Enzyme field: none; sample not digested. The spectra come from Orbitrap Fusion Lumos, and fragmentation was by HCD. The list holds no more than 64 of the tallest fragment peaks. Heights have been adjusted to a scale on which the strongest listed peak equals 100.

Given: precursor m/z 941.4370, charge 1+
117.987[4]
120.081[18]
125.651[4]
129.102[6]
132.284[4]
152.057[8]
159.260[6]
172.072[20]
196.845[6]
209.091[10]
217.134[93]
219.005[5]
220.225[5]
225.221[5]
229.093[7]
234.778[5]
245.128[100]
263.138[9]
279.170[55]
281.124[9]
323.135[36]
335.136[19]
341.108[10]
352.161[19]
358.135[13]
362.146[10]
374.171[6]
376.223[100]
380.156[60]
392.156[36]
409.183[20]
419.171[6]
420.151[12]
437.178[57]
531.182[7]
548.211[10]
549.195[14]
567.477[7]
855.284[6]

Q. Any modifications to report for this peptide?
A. Yes. Reportable: cyclisation to pyroglutamate on the N-terminus.

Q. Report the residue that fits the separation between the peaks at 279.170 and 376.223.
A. Spacing 97.053 -> proline (P), residue mass 97.053.

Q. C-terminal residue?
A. Leucine or isoleucine, written L/I.

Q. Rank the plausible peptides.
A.
  [Gln->pyro-Glu]-QPNGGEPFL | 0.99

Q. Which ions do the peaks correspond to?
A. 376.223 y_3, 245.128 int(PF), 217.134 int(PF-CO), 380.156 b_4, 437.178 b_5, 279.170 y_2, 323.135 b_3, 172.072 int(NG), 409.183 a_5, 352.161 a_4, 120.081 imm. F, 549.195 b_6-NH3, 358.135 int(NGGE), 420.151 b_5-NH3, 362.146 b_4-H2O, 209.091 b_2, 548.211 b_6-H2O, 229.093 int(NGG), 419.171 b_5-H2O, 374.171 int(EPF)